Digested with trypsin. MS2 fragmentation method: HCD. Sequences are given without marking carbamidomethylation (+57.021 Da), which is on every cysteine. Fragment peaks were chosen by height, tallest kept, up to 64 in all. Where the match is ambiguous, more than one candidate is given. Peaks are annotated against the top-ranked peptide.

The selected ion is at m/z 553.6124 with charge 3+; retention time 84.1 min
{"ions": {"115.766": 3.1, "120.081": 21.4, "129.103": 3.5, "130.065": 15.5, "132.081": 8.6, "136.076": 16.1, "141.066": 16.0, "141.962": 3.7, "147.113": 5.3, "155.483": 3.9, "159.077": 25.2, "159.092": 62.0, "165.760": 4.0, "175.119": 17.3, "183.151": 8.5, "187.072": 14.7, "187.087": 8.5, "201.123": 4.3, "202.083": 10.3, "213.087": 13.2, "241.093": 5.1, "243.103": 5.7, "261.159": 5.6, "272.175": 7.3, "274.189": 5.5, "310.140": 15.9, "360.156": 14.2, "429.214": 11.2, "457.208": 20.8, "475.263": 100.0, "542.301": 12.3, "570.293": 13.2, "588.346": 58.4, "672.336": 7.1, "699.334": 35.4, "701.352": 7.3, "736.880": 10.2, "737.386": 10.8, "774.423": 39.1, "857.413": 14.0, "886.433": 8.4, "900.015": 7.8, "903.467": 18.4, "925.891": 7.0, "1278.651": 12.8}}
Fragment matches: {"y(1)": 175.119, "y(2)": 274.189, "y(4)": 475.263, "y(5)": 588.346, "y(6)": 774.423, "y(7)": 903.467, "y(10)": 1278.651, "y(12)(2+)": 736.880, "b(2)": 187.072, "y(7)-17": 886.433, "a(2)": 159.077, "int(LS)": 201.123, "int(SN)": 202.083, "int(PD)": 213.087, "int(FL)": 261.159, "int(PPD)": 310.140, "int(PDF)": 360.156, "int(LEW)": 429.214, "int(PPDF)": 457.208, "int(LEWL)": 542.301, "int(PPDFL)": 570.293, "int(PPDFLE)": 699.334, "imm F": 120.081, "imm W": 159.092, "y(12)(2+) M+1": 737.386}
Shortlist:
1. GEPPDFLEWLSNVR (0.99)
Modified residues: none
Formula: C76H111N19O23
Share of listed intensity explained: 78%
Cleavages seen: 8 of 13